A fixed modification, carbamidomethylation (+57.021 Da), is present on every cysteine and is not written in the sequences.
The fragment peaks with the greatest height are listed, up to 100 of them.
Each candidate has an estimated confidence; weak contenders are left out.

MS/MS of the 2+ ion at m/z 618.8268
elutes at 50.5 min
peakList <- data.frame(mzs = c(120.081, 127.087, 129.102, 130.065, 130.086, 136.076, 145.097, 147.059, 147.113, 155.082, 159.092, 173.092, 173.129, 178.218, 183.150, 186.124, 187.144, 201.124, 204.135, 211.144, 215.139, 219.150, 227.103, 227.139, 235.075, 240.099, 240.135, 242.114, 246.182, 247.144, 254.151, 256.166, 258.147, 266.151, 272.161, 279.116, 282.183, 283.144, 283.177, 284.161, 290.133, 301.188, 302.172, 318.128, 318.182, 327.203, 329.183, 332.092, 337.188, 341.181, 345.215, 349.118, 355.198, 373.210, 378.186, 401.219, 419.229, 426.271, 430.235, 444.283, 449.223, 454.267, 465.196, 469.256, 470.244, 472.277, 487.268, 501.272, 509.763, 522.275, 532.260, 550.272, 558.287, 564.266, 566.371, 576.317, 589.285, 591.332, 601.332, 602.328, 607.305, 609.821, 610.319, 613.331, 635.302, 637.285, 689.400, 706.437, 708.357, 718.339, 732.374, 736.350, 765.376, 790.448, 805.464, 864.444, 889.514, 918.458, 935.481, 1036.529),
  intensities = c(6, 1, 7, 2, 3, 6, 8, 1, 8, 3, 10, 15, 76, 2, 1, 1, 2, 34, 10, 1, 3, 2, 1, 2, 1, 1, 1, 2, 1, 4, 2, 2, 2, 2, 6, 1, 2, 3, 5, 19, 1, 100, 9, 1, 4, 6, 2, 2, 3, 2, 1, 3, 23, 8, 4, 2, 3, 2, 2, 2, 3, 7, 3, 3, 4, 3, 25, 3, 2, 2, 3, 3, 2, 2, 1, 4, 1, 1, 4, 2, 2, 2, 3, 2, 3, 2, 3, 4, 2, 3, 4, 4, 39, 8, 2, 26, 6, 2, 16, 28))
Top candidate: SLTAVFMWPGK
Confidence: 0.99
Mods: none; Precursor error: +1.4 ppm; Cleavages seen: 8 of 10; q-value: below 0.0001; Residues whose order the peaks leave open: S1-L2, F6-M7
Peak assignments: 147.11 is y1, 204.14 is y2, 301.19 is y3, 487.27 is y4, 765.38 is y6, 864.44 is y7, 935.48 is y8, 1036.53 is y9, 201.12 is b2, 302.17 is b3, 373.21 is b4, 472.28 is b5, 129.10 is y1-H2O, 130.09 is y1-NH3, 186.12 is y2-H2O, 283.18 is y3-H2O, 469.26 is y4-H2O, 470.24 is y4-NH3, 509.76 is y9-H2O²⁺, 284.16 is b3-H2O, 355.20 is b4-H2O, 454.27 is b5-H2O, 601.33 is b6-H2O, 732.37 is b7-H2O, 918.46 is b8-H2O, 173.13 is a2, 345.22 is a4, 444.28 is a5, 609.82 is p-H2O²⁺, 610.32 is p-NH3²⁺, 127.09 is int(PG-CO), 145.10 is int(TA-CO), 155.08 is int(PG), 173.09 is int(TA), 187.14 is int(LT-CO), 215.14 is int(LT), 219.15 is int(VF-CO), 247.14 is int(VF), 254.15 is int(TAV-H2O), 272.16 is int(TAV), 279.12 is int(FM), 290.13 is int(MW-CO), 318.13 is int(MW), 318.18 is int(AVF), 378.19 is int(VFM), 419.23 is int(TAVF), 449.22 is int(AVFM), 465.20 is int(FMW), 564.27 is int(VFMW), 120.08 is F immonium, 159.09 is W immonium

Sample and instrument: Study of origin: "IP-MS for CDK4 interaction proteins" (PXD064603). The origin of the sample is Homo sapiens. Sample details: strain: HEK-293T; material: cells; genotype: Flag-CDK4 overexpression; treatment: anti-Flag immunoprecipitation; time: 48 h after transfection; extract: Flag M2-agarose pull-down, SDS-PAGE. Digestion: trypsin. Acquisition: HCD on Orbitrap Fusion Lumos.